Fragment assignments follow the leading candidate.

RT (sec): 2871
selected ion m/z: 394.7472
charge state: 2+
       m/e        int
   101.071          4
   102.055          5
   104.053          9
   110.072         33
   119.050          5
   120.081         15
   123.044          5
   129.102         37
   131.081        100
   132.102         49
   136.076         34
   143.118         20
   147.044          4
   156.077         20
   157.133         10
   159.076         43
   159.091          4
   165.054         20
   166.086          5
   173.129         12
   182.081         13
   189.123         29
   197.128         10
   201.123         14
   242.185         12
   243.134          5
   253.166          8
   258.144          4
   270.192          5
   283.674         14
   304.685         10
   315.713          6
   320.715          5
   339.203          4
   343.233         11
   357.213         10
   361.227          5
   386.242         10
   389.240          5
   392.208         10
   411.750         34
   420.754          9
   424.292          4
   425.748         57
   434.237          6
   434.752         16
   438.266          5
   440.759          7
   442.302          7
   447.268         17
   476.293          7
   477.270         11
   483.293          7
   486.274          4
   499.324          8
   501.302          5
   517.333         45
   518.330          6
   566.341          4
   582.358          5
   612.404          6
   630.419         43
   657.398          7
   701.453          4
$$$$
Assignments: 132.102 y1, 189.123 y2, 389.240 y4, 517.333 y5, 630.419 y6, 315.713 y6++, 701.453 y7, 159.076 b2, 501.302 b5, 657.398 b7, 499.324 y5-H2O, 612.404 y6-H2O, 483.293 b5-H2O, 582.358 b6-H2O, 131.081 a2, 258.144 internal TVG, 343.233 internal IKT, 386.242 internal KTVG, 442.302 internal IKTV
Rank 1: SAIKTVGL
Confidence in the match: very strong, 99%
Modified residues: none | Precursor mass error: -0.6 ppm | Share of listed intensity explained: 42% | Precursor neutral mass: 787.480 Da | Cleavage: one end was not made by the enzyme

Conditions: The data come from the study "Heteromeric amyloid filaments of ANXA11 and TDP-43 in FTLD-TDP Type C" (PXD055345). Source species: Homo sapiens. Conditions of this sample: material: prefrontal cortex, sarkosyl-insoluble filament extract; clinical group: FTLD-TDP type C; extract: sarkosyl-insoluble, chymotrypsin digest; fraction: 3. The peptides come from proteins digested with chymotrypsin. Acquired on Q Exactive Plus with HCD.